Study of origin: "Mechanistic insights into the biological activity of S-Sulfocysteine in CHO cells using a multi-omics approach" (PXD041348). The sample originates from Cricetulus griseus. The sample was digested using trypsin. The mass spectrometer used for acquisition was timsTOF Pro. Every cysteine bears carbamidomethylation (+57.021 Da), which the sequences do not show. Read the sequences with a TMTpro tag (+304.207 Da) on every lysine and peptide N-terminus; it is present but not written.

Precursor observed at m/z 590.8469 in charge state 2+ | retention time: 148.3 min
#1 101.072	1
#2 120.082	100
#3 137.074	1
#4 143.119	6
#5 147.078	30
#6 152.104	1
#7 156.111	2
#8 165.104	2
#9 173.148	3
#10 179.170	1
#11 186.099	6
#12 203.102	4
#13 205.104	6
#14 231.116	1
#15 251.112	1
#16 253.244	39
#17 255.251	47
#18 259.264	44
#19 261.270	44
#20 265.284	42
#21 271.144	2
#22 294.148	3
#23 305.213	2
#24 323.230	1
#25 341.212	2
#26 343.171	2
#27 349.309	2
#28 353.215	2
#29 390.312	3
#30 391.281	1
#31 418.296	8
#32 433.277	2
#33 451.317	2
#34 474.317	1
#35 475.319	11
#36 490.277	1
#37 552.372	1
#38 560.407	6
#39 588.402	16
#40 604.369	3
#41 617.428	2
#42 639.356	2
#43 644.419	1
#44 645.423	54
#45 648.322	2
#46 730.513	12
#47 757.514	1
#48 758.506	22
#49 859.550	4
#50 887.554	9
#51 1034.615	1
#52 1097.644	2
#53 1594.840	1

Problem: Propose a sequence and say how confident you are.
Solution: LGLGLEFQ (prob. 0.99)

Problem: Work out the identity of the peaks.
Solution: {"101.072": "immonium Q", "120.082": "immonium F", "147.078": "y1", "294.148": "y2", "305.213": "intact tag", "418.296": "b1", "475.319": "b2", "560.407": "a3", "588.402": "b3", "617.428": "a4", "645.423": "b4", "730.513": "a5", "758.506": "b5", "859.550": "a6", "887.554": "b6", "1034.615": "b7"}